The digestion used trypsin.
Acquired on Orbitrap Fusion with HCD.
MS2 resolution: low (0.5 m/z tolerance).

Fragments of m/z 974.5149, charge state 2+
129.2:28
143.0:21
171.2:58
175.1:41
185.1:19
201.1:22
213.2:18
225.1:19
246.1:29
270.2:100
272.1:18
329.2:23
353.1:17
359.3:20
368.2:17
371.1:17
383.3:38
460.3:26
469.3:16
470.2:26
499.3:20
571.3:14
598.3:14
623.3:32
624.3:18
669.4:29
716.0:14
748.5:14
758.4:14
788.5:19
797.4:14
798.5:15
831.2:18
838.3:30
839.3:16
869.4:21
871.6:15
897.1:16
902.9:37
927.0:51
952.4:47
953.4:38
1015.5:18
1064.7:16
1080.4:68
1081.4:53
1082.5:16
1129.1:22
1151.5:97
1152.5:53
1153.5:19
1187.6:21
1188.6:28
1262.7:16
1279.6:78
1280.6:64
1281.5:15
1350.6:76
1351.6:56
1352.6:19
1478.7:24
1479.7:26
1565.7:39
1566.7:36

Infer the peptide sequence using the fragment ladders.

From precursor m/z 974.5149 and charge 2+, the neutral mass comes to 1947.015 Da.

In the y series, reading runs from the C-terminus and begins at water plus a proton (19.018):
y1 175.1: +156.1 = R
y2 246.1: +71.0 = A
y3 359.3: +113.2 = L/I
y4 460.3: +101.0 = T
y5 623.3: +163.0 = Y
y7 838.3: +215.0 = possibly K/Q + S, or N + T
y8 952.4: +114.1 = N
y9 1080.4: +128.0 = K/Q
y10 1151.5: +71.1 = A
y11 1279.6: +128.1 = K/Q
y12 1350.6: +71.0 = A
y13 1478.7: +128.1 = K/Q
y14 1565.7: +87.0 = S
From the final y ion to the whole peptide (MH+): 382.3 = a stretch that the mass alone does not identify

The b ladder begins at 1.007 (a proton) and is read from the N-terminus:
b2 171.2: +170.2 = possibly A + V, or G + L/I
b3 270.2: +99.0 = V
b4 383.3: +113.1 = L/I
b5 470.2: +86.9 = S
b6 598.3: +128.1 = K/Q
b7 669.4: +71.1 = A
b8 797.4: +128.0 = K/Q

Reading, N- to C-terminus: <170.2>VLS(K/Q)A(K/Q)A(K/Q)N<215.0>YTLAR (unresolved stretches are given as masses). I and L are not distinguished.

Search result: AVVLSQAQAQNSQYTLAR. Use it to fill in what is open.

170.2: AV, 170.106 by calculation
215.0: SQ, 215.091 by calculation
Calculated mass 1947.017 Da; observed 1947.015 Da.

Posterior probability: 99%
Annotated peaks:
- 175.1: y1
- 246.1: y2
- 359.3: y3
- 460.3: y4
- 623.3: y5
- 838.3: y7
- 952.4: y8
- 1080.4: y9
- 1151.5: y10
- 1279.6: y11
- 1350.6: y12
- 1478.7: y13
- 1565.7: y14
- 171.2: b2
- 270.2: b3
- 383.3: b4
- 470.2: b5
- 598.3: b6
- 669.4: b7
- 797.4: b8
- 143.0: a2
- 839.3: y7 isotope
- 1081.4: y9 isotope
- 1152.5: y10 isotope
- 1280.6: y11 isotope
- 1351.6: y12 isotope
- 1479.7: y13 isotope
- 1566.7: y14 isotope